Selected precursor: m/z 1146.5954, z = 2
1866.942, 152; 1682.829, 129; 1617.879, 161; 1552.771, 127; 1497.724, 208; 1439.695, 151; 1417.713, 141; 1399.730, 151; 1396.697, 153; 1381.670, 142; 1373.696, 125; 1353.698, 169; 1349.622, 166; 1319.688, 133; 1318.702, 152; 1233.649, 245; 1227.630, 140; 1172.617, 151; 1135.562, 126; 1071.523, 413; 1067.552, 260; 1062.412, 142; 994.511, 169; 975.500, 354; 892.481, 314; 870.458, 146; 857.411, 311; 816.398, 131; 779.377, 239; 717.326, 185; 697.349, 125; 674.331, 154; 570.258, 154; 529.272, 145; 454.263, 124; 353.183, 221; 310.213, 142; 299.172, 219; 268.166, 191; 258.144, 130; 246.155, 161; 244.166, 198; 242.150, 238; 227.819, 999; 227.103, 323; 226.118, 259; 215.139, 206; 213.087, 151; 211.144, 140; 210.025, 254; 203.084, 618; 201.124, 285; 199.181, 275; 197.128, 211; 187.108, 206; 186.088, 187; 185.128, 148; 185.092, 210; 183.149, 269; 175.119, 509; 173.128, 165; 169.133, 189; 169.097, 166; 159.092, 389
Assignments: 779.38 [y6+]; 975.50 [y8+]; 186.09 [b2+]; 299.17 [b3+]; 258.14 [y2-H2O+]; 1172.62 [y10-CH4SO+]; 353.18 [b4-NH3+]; 892.48 [b9-NH3+]; 159.09 [immonium W]
Possible sequences: {"QGLALQINAFNFPVWGM[+15.9949]LEK": "60%"}
Neutral mass: 2291.176 Da

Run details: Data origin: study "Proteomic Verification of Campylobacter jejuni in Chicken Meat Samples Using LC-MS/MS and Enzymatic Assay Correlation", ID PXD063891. Conditions of this sample: material: bacterial colonies isolated from retail chicken meat; medium: selective agar, microaerobic, 37 °C; extract: whole-cell lysate, in-gel trypsin digest. The protein sample was treated with trypsin for digestion. The instrument in this experiment was Orbitrap Exploris 240.